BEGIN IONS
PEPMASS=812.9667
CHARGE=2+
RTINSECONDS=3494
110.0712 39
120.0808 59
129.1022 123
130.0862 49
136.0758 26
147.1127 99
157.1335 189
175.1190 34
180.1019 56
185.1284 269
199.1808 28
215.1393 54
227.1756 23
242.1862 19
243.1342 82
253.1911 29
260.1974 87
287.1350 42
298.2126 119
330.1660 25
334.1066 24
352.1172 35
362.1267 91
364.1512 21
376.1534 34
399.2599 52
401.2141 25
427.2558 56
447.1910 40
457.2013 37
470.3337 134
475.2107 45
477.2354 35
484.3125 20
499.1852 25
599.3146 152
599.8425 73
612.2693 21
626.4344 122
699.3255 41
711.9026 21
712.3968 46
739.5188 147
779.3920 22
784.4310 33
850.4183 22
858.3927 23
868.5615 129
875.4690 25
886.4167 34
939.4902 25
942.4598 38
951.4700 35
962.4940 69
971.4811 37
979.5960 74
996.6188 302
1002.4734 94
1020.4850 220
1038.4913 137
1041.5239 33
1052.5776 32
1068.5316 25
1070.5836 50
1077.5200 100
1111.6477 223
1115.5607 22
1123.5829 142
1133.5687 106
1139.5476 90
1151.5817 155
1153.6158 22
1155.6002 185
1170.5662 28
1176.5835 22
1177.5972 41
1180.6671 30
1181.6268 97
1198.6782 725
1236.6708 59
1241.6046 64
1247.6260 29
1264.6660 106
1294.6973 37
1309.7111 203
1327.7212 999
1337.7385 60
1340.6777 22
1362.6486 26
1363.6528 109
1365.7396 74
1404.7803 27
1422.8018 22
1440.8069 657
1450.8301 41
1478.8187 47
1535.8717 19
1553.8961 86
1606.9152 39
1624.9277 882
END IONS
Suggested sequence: ALIESDQELRPILK (very high)
Monoisotopic mass: 1623.9196 Da; Mass error: -0.4 ppm; Cleavages seen: 12 of 13
Labelled peaks: y1-H2O 129.1022 | y1-NH3 130.0862 | y1 147.1127 | a2 157.1335 | b2 185.1284 | internal-LI-CO 199.1808 | internal-IE-CO 215.1393 | internal-LI 227.1756 | y2-H2O 242.1862 | internal-IE 243.1342 | y2 260.1974 | b3 298.2126 | internal-IES 330.1660 | a4 399.2599 | b4 427.2558 | y4 470.3337 | y10^2+ 599.8425 | y5 626.4344 | y12-H2O^2+ 711.9026 | y12-NH3^2+ 712.3968 | y6 739.5188 | y7 868.5615 | b8 886.4167 | y8-NH3 979.5960 | y8 996.6188 | y9 1111.6477 | b10 1155.6002 | y10-H2O 1180.6671 | y10 1198.6782 | y11-H2O 1309.7111 | y11 1327.7212 | a12 1337.7385 | b12 1365.7396 | y12-H2O 1422.8018 | y12 1440.8069 | a13 1450.8301 | b13 1478.8187 | y13-H2O 1535.8717 | y13 1553.8961 | prec 1624.9277

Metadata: The protease used was trypsin. Mass spectrometer: Orbitrap Exploris 480.